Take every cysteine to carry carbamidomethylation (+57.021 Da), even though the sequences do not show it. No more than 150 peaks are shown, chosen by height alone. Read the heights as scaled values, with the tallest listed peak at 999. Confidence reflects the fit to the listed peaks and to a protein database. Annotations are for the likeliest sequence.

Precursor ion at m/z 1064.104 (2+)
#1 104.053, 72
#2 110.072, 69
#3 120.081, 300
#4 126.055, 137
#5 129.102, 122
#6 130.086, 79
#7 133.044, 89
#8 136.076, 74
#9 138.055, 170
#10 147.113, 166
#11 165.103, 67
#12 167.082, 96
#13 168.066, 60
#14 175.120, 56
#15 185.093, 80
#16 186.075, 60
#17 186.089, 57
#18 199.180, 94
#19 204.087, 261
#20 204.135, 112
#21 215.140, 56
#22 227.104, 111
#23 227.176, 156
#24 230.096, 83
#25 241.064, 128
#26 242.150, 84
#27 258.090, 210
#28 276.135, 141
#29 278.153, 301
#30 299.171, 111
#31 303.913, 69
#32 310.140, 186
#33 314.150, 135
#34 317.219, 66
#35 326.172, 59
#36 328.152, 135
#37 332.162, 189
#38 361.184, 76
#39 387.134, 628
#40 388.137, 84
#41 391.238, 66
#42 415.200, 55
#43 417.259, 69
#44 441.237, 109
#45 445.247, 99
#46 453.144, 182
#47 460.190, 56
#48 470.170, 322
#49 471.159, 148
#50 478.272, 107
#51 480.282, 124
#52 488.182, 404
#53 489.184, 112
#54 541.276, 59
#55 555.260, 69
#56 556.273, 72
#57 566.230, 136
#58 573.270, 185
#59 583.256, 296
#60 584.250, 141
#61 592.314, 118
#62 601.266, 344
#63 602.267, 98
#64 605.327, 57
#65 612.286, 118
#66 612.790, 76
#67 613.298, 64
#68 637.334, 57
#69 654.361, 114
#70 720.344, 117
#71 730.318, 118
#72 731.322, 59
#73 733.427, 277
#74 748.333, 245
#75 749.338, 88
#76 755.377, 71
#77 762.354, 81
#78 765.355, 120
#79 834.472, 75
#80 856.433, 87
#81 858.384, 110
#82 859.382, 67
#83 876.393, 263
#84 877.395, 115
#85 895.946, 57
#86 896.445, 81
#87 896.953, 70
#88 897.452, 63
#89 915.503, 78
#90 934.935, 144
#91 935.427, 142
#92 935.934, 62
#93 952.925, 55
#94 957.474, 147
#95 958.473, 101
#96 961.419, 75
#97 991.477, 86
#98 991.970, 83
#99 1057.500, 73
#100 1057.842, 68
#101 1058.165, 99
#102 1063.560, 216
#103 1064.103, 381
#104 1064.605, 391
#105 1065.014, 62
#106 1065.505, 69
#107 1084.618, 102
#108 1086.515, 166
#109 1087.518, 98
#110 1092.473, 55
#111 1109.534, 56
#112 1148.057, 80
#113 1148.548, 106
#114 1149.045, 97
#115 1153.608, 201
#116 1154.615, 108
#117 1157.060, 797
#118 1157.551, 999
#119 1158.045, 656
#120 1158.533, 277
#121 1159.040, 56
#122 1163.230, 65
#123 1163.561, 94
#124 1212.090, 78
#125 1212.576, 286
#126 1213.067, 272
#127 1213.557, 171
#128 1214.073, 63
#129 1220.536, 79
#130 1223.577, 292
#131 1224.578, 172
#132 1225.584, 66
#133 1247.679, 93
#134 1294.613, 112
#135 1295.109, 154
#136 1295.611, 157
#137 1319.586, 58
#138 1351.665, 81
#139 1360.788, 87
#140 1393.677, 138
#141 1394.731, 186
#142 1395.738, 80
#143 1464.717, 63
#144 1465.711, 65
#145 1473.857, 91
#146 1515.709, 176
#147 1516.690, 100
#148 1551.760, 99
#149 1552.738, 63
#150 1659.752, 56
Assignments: 147.11 y1, 204.14 y2, 317.22 y3, 480.28 y4, 733.43 y7, 834.47 y8, 1084.62 y10, 1247.68 y11, 1473.86 y13, 186.09 b2, 299.17 b3, 541.28 b5, 654.36 b6, 129.10 y1-18, 130.09 y1-17, 637.33 b6-17, 1064.10 p^2+, 110.07 Imm-H, 136.08 Imm-Y, 1064.61 p^2+ 13C
Best candidate: NALQNIILYHLTPGVYIGK
Confidence: 90%
Alternative assignments: -
Share of listed intensity explained: 13% | Bond coverage: 12 of 18 | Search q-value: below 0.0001 | Organism: Mus musculus | Stretches of unproven order: N1-A2, Q4-N5, H10-L11, P13-V15

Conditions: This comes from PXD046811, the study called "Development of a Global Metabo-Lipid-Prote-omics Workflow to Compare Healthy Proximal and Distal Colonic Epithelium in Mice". The sample under study is from Mus musculus. Experimental condition: genotype: wild type; health: healthy. The proteins had been digested by trypsin. The measurements used Q Exactive HF-X as the mass spectrometer and HCD for fragmentation.